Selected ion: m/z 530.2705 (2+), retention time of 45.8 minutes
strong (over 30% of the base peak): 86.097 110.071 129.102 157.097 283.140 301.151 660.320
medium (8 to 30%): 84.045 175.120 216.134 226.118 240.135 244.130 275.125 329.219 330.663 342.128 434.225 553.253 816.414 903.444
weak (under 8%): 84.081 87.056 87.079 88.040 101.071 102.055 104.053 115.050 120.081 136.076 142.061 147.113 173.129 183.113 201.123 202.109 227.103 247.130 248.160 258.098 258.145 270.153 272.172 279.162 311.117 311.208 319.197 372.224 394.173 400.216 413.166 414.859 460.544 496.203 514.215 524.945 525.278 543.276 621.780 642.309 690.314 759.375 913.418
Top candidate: (carb)-LSGVPEDATK
How sure: confident
Modifications: carbamylation on the N-terminus
Calculated monoisotopic mass: 1058.5244 Da
Precursor mass error: +1.9 ppm
Share of listed intensity explained: 68%
Bond coverage: 8 of 9
Taxon: Homo sapiens
Order taken from the database: P5-E6
Peak labels: 147.113 y1 | 248.160 y2 | 319.197 y3 | 434.225 y4 | 660.320 y6 | 330.663 y6 2+ | 816.414 y8 | 903.444 y9 | 157.097 b1 | 244.130 b2 | 301.151 b3 | 400.216 b4 | 913.418 b9 | 642.309 y6-H2O | 226.118 b2-H2O | 283.140 b3-H2O | 129.102 a1 | 216.134 a2 | 372.224 a4 | 227.103 internal-PE | 342.128 internal-PED | 413.166 internal-PEDA | 514.215 internal-PEDAT | 84.045 immonium E-H2O | 84.081 immonium K-NH3 | 86.097 immonium L/I | 88.040 immonium D | 102.055 immonium E

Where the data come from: organism=Homo sapiens. Protease used: trypsin. Frag. method: HCD.